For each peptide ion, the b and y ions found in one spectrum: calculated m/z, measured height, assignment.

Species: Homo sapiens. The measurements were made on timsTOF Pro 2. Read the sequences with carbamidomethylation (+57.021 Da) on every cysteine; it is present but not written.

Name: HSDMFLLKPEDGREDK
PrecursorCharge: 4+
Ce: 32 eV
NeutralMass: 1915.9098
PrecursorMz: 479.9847
mz_values: [340.1252, 391.1823, 471.1656, 473.2173, 537.2647, 604.3049, 618.2341, 719.3318, 731.3181, 844.4022, 848.3745, 945.4272]
intensity_values: [53, 85, 99, 100, 81, 74, 72, 46, 60, 51, 67, 58]
assignment: ["b3", "y3", "b4", "y8++", "y9++", "y5", "b5", "y6", "b6", "b7", "y7", "y8"]

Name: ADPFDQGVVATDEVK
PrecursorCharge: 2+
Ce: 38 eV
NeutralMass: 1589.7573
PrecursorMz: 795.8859
mz_values: [431.1925, 490.2508, 546.2195, 662.3356, 674.2780, 761.4039, 830.3679, 860.4724, 917.4938, 1045.5524, 1160.5793, 1216.5481]
intensity_values: [38, 15, 100, 33, 29, 36, 44, 51, 61, 63, 16, 71]
assignment: ["b4", "y4", "b5", "y6", "b6", "y7", "b8", "y8", "y9", "y10", "y11", "b12"]

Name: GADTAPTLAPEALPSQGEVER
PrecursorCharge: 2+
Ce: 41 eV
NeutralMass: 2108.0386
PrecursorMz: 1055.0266
mz_values: [345.1405, 416.1776, 589.2940, 727.3621, 798.3992, 901.4374, 1095.5317, 1311.6539, 1382.6910]
intensity_values: [31, 100, 62, 94, 73, 58, 54, 56, 14]
assignment: ["b4", "b5", "y5", "b8", "b9", "y8", "b12", "y12", "y13"]

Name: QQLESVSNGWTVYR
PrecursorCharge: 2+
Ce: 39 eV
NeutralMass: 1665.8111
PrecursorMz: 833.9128
mz_values: [257.1244, 338.1823, 370.2085, 499.2511, 538.2984, 685.3515, 724.3777, 772.3835, 781.3992, 895.4421, 982.4741, 1081.5425, 1168.5746, 1297.6172, 1410.7012]
intensity_values: [38, 100, 69, 39, 78, 36, 51, 42, 26, 41, 57, 36, 45, 66, 8]
assignment: ["b2", "y2", "b3", "b4", "y4", "b6", "y5", "b7", "y6", "y7", "y8", "y9", "y10", "y11", "y12"]

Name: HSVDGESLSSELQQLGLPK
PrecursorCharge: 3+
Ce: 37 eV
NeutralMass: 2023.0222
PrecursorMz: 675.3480
mz_values: [244.1656, 356.6485, 357.2496, 413.1905, 414.2711, 439.1936, 456.7065, 527.3552, 625.2576, 655.4138, 685.3151, 712.2897, 783.4723, 805.8865, 825.3737, 896.5564, 912.4058, 999.4378, 1025.5990, 1112.6310, 1128.4803, 1199.6631, 1241.5645]
intensity_values: [100, 70, 48, 43, 80, 70, 80, 71, 57, 55, 69, 100, 48, 74, 55, 23, 65, 41, 8, 56, 33, 22, 35]
assignment: ["y2", "b7++", "y3", "b8++", "y4", "b4", "b9++", "y5", "b6", "y6", "b13++", "b7", "y7", "b15++", "b8", "y8", "b9", "b10", "y9", "y10", "b11", "y11", "b12"]

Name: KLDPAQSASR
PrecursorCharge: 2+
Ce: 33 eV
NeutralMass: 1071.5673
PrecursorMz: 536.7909
mz_values: [357.2133, 420.2201, 548.2787, 619.3158, 716.3686, 740.3937, 831.3955, 944.4796]
intensity_values: [58, 72, 59, 12, 100, 58, 65, 15]
assignment: ["b3", "y4", "y5", "y6", "y7", "b7", "y8", "y9"]

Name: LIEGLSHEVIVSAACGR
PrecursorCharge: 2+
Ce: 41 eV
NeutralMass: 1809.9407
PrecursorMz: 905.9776
mz_values: [413.2395, 526.3235, 534.2453, 613.3555, 621.2773, 720.3458, 833.4298, 879.4570, 932.4982, 978.5255, 1061.5408, 1091.6095, 1285.6317, 1398.7158]
intensity_values: [39, 100, 39, 26, 13, 14, 64, 20, 70, 63, 83, 71, 69, 43]
assignment: ["b4", "b5", "y5", "b6", "y6", "y7", "y8", "b8", "y9", "b9", "y10", "b10", "y12", "y13"]